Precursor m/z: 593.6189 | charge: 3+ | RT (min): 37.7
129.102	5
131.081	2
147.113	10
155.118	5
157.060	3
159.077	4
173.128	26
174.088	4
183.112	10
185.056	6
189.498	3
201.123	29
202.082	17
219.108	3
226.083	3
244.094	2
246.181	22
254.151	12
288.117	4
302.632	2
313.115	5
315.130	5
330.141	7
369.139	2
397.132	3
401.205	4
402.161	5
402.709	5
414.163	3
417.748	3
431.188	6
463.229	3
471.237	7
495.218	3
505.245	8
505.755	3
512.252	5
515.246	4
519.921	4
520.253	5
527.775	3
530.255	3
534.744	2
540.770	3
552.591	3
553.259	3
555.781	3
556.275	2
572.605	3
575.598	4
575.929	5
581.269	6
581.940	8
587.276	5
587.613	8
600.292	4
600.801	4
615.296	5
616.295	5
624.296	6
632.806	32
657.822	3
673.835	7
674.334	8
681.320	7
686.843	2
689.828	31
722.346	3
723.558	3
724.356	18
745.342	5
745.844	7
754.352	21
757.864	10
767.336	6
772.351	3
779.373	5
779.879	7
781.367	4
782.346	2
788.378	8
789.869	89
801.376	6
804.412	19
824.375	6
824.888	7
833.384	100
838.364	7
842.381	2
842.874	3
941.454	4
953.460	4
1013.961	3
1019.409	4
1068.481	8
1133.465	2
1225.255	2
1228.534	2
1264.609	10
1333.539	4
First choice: LSAENPVDTDKM[Oxidation]TDVK
Reliability: confident
Modified residues: oxidation on M12; Elemental formula: C73H123N19O30S; Precursor mass error: -3.1 ppm; Bonds covered: 9 of 15; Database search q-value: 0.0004; Protein match: Pre-mRNA-splicing factor ATP-dependent RNA helicase-like protein cdc28 (cdc28, Q10752); Organism: Schizosaccharomyces pombe; Measured neutral mass: 1777.835 Da; Residues whose order the peaks leave open: P6-V7, T9-D14
Ions assigned: 129.102: y1-H2O; 131.081: internal SA-CO; 147.113: y1; 159.077: internal SA; 173.128: a2; 183.112: b2-H2O; 201.123: b2; 226.083: internal EN-H2O; 244.094: internal EN; 246.181: y2; 254.151: b3-H2O; 288.117: internal SAE; 315.130: internal AEN; 401.205: b4; 402.161: internal SAEN; 515.246: b5; 534.744: y9 2+; 587.613: parent-H2O 3+; 624.296: y11-NH3 2+; 632.806: y11 2+; 681.320: y12-NH3 2+; 689.828: y12 2+; 722.346: y13-CH4SO 2+; 745.342: y13-H2O 2+; 745.844: y13-NH3 2+; 754.352: y13 2+; 767.336: b14 2+; 789.869: y14 2+; 824.375: y15-H2O 2+; 833.384: y15 2+; 953.460: y8; 1068.481: y9; 1264.609: y11

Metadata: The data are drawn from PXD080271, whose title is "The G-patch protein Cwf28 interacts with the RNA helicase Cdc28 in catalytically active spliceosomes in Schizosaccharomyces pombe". Sample: Schizosaccharomyces pombe. Experimental condition: strain: h- cwf28-TAP::KanMX4; genotype: Cwf28 C-terminally TAP-tagged; material: tandem affinity purification eluate from cells; treatment: bait: Cwf28-TAP; medium: YE + 5S, 32 °C; extract: tandem affinity purification, tryptic digest. Protein digestion was performed with trypsin. Data were collected with HCD fragmentation on LTQ Orbitrap Elite.